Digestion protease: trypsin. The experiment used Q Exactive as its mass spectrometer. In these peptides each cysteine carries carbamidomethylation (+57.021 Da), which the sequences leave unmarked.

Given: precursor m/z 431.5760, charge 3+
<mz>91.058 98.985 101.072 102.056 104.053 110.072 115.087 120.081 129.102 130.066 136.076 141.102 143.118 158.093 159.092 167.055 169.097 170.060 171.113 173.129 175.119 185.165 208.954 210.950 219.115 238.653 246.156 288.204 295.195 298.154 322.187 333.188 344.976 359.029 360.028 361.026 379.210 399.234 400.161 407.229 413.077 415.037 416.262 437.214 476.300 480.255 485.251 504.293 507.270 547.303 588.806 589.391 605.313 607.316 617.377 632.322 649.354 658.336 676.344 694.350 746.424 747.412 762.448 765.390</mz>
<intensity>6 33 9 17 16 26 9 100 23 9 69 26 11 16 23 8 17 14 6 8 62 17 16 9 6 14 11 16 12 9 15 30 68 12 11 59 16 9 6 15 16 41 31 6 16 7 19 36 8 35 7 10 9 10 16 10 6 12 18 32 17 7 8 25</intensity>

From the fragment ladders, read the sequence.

The precursor at m/z 431.5760, charge 3+, has a neutral mass of 1291.706 Da.

Beginning at water plus a proton (19.018), read the y ions from the C-terminus:
y1 175.119: +156.101 = R
y2 288.204: +113.085 = L/I
y3 416.262: +128.058 = Q
y4 547.303: +131.041 = M
y5 676.344: +129.041 = E
The last y ion falls 616.37 short of MH+, which corresponds to an open gap

Reading from the N-terminal end, the b series starts at a proton (1.007):
b ion 504.293: +503.286 = an open gap
b ion 617.377: +113.084 = L/I
b ion 746.424: +129.047 = E

Result: [gap 503.286]LEMQLR, incomplete where a mass is shown. Any L could be I.

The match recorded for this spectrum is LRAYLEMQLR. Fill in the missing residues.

The gap of 503.286 is LRAY, calculated 503.286.
Total: 1291.707 Da calculated, 1291.706 Da from the precursor.

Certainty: very high, 99%
Marked peaks:
m/z 101.072: immonium Q
m/z 102.056: immonium E
m/z 104.053: immonium M
m/z 136.076: immonium Y
m/z 158.093: y1-NH3
m/z 175.119: y1
m/z 288.204: y2
m/z 399.234: y3-NH3
m/z 416.262: y3
m/z 476.300: a4
m/z 504.293: b4
m/z 547.303: y4
m/z 617.377: b5
m/z 658.336: y5-H2O
m/z 676.344: y5
m/z 746.424: b6